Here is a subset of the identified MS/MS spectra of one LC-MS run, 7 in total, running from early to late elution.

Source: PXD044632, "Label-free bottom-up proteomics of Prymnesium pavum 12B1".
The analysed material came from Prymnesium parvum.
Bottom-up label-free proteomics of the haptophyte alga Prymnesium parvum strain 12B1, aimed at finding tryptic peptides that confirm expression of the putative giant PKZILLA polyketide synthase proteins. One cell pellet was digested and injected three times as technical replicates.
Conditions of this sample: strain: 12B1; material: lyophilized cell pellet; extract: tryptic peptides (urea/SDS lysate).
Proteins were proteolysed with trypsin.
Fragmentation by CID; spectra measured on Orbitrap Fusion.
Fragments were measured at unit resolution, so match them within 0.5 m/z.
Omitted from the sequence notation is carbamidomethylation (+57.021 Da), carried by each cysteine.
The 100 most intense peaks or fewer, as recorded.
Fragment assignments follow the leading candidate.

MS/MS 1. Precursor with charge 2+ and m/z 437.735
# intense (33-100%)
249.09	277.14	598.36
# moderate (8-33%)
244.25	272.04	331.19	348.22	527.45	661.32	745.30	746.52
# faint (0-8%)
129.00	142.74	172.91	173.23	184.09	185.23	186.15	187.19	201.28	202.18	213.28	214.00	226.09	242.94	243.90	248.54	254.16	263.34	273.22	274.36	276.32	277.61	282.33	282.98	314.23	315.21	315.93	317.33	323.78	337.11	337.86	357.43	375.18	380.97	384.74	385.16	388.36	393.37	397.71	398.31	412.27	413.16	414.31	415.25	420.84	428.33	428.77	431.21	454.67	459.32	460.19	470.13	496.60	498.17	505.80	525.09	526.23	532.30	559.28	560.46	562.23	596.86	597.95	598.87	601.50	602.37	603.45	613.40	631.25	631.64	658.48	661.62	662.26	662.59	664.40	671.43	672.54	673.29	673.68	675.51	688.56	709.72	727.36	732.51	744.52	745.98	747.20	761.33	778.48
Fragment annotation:
- 244.25: y2
- 249.09: a2
- 277.14: b2
- 331.19: b3-NH3
- 348.22: b3
- 527.45: y5
- 532.30: b5
- 598.36: y6
- 631.25: b6
- 727.36: y7
Candidates, best first:
#1 FEAPSVPK, probability 98%

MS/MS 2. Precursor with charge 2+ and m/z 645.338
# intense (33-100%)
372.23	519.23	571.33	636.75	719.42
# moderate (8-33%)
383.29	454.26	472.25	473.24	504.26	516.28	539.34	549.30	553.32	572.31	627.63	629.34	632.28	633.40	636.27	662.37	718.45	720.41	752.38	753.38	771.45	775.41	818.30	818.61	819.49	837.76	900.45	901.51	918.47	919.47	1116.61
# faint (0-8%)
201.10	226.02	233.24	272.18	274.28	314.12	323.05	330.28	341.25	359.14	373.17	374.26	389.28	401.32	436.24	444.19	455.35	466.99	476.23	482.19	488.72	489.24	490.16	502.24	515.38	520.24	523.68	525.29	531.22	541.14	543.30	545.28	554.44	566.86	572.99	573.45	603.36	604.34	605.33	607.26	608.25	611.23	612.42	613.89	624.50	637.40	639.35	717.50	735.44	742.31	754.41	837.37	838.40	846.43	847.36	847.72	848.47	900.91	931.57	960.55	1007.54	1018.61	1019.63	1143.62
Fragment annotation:
- 272.18: b3
- 341.25: b4-H2O
- 359.14: b4
- 372.23: y4
- 373.17: y4 13C
- 444.19: a5
- 454.26: b5-H2O
- 455.35: b5-H2O 13C
- 472.25: b5
- 473.24: b5 13C
- 502.24: y5-NH3
- 519.23: y5
- 520.24: y5 13C
- 543.30: a6
- 553.32: b6-H2O
- 554.44: b6-H2O 13C
- 571.33: b6
- 572.31: b6 13C
- 632.28: y6
- 633.40: y6 13C
- 636.75: parent-H2O^2
- 719.42: y7
- 720.41: y7 13C
- 753.38: b8-H2O
- 754.41: b8-H2O 13C
- 771.45: b8
- 818.61: y8
- 819.49: y8 13C
- 900.45: b9-H2O
- 918.47: b9
- 919.47: b9 13C
- 931.57: y9
- 1018.61: y10
- 1019.63: y10 13C
Candidates, best first:
#1 EAASLVSLM[+15.9949]PGAK, probability 99%

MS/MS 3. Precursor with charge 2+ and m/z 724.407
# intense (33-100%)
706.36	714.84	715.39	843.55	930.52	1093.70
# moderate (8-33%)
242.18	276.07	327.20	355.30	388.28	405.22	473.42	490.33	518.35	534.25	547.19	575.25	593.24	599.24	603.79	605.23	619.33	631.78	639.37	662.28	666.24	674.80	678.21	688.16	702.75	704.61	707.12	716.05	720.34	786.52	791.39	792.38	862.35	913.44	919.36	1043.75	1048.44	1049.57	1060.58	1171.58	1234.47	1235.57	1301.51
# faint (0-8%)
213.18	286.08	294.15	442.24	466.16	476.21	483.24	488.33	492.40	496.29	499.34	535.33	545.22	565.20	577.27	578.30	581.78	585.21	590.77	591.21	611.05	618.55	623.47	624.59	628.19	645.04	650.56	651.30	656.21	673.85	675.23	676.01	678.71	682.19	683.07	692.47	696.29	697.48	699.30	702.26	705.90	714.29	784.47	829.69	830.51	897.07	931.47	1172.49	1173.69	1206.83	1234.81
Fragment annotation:
- 242.18: b3
- 327.20: a4
- 355.30: b4
- 388.28: y3
- 490.33: a5
- 499.34: y4-H2O
- 518.35: b5
- 603.79: y11^2
- 605.23: b6
- 639.37: y12^2
- 662.28: b7
- 715.39: parent-H2O^2
- 786.52: y7
- 843.55: y8
- 913.44: b10-H2O or y9-NH3
- 930.52: y9
- 1060.58: b11
- 1093.70: y10
- 1173.69: b12
- 1206.83: y11
Candidates, best first:
#1 GLALYSGPTAELKK, probability 99%

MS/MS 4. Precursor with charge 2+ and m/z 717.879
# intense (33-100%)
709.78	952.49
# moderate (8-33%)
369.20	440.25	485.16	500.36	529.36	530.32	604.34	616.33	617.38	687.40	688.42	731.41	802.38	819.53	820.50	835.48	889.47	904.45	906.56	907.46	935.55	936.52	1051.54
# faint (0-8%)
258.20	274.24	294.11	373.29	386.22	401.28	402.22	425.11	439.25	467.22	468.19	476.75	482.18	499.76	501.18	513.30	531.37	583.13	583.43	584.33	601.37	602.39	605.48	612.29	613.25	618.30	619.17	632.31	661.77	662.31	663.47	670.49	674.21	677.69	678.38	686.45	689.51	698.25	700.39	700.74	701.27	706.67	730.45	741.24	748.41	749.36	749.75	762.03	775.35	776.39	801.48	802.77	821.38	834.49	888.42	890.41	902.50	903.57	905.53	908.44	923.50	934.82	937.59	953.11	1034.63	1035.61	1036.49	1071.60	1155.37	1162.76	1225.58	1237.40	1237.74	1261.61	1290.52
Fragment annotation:
- 373.29: a4
- 401.28: b4
- 402.22: b4 13C
- 500.36: b5
- 501.18: b5 13C
- 529.36: y5
- 583.43: b6-H2O
- 601.37: b6
- 616.33: y6
- 687.40: y7
- 709.78: parent-NH3^2
- 730.45: b7-H2O
- 731.41: b7-NH3
- 748.41: b7
- 801.48: b8-H2O
- 819.53: b8
- 834.49: y8
- 888.42: b9-H2O
- 906.56: b9
- 935.55: y9
- 1034.63: y10
Candidates, best first:
#1 ATEVVTFASPSAVR, probability 99%

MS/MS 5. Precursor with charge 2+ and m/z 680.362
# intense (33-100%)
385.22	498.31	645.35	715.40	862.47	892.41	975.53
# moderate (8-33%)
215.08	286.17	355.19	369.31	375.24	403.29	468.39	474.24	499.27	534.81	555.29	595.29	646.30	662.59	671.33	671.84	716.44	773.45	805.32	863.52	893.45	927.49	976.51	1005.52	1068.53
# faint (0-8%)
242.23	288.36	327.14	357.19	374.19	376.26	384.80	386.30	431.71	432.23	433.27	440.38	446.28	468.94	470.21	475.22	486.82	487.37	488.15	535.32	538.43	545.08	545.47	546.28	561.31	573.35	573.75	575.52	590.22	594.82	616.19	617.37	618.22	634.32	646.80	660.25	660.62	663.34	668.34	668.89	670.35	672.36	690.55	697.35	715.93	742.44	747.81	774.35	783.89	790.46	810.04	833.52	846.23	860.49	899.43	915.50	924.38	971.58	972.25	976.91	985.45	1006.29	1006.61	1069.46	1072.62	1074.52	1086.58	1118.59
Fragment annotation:
- 215.08: b2
- 286.17: b3
- 357.19: a4
- 376.26: y3
- 385.22: b4
- 386.30: b4 13C
- 433.27: y4
- 470.21: a5
- 498.31: b5
- 499.27: b5 13C
- 561.31: y5
- 645.35: b6
- 646.30: b6 13C
- 671.33: parent-H2O^2
- 697.35: y7-H2O
- 715.40: y7
- 742.44: b7
- 862.47: y8
- 863.52: y8 13C
- 927.49: b9
- 975.53: y9
- 976.51: y9 13C
- 1068.53: b11-NH3
- 1069.46: b11-NH3 13C
- 1074.52: y10
Candidates, best first:
#1 DVAVLFPGQGTQK, probability 99%

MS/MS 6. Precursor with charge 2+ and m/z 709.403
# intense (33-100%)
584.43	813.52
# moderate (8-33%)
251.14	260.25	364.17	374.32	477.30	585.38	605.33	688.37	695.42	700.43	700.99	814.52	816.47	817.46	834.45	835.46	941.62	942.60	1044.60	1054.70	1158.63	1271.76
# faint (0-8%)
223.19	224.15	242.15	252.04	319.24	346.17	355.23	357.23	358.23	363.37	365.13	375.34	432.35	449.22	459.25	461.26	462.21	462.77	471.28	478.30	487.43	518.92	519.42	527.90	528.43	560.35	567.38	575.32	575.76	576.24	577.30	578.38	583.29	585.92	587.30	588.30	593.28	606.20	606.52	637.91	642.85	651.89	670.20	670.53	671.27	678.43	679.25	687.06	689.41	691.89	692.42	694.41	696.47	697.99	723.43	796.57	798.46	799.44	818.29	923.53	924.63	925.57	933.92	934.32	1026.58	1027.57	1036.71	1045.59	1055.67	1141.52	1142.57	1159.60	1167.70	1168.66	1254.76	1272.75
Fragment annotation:
- 223.19: a2
- 251.14: b2
- 260.25: y2
- 364.17: b3
- 365.13: b3 13C
- 374.32: y3
- 375.34: y3 13C
- 449.22: a4
- 459.25: b4-H2O
- 471.28: y8^2
- 477.30: b4
- 478.30: b4 13C
- 518.92: y9-H2O^2
- 527.90: y9^2
- 567.38: y5-NH3
- 584.43: y5
- 585.38: y5 13C
- 587.30: b5-H2O
- 605.33: b5
- 606.20: b5 13C
- 688.37: b6-H2O
- 694.41: y6-H2O
- 695.42: y6-NH3
- 696.47: y6-NH3 13C
- 700.43: parent-H2O^2
- 813.52: y7
- 814.52: y7 13C
- 816.47: b7-H2O
- 834.45: b7
- 835.46: b7 13C
- 923.53: y8-H2O
- 924.63: y8-NH3
- 925.57: y8-NH3 13C
- 941.62: y8
- 942.60: y8 13C
- 1026.58: b9-H2O
- 1044.60: b9
- 1045.59: b9 13C
- 1054.70: y9
- 1055.67: y9 13C
- 1158.63: b10
- 1159.60: b10 13C
- 1167.70: y10
- 1168.66: y10 13C
- 1271.76: b11
- 1272.75: b11 13C
Candidates, best first:
#1 SYLLQTQPLNIK, probability 99%

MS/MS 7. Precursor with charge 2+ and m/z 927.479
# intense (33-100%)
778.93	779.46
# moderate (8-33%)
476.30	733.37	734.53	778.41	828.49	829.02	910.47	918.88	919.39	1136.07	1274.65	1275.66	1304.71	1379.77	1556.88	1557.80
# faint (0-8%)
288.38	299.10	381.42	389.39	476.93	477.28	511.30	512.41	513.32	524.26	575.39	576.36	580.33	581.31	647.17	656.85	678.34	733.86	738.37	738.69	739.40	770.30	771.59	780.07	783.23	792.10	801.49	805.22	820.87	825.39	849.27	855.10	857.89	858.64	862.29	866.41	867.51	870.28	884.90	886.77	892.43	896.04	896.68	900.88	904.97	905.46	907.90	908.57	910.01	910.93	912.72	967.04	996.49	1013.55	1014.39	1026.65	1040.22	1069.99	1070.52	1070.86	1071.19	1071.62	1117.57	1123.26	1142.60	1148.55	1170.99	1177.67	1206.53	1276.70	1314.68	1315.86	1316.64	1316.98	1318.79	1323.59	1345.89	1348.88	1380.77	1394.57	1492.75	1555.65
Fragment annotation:
- 299.10: b3
- 476.30: y4
- 575.39: y5
- 580.33: b6
- 581.31: b6 13C
- 738.37: y6
- 778.41: y13^2
- 866.41: y7
- 919.39: parent-NH3^2
- 996.49: y8-NH3
- 1013.55: y8
- 1142.60: y9-H2O
- 1274.65: y10
Candidates, best first:
#1 AQVPLANM[+15.9949]FQYVSTLR, probability 90%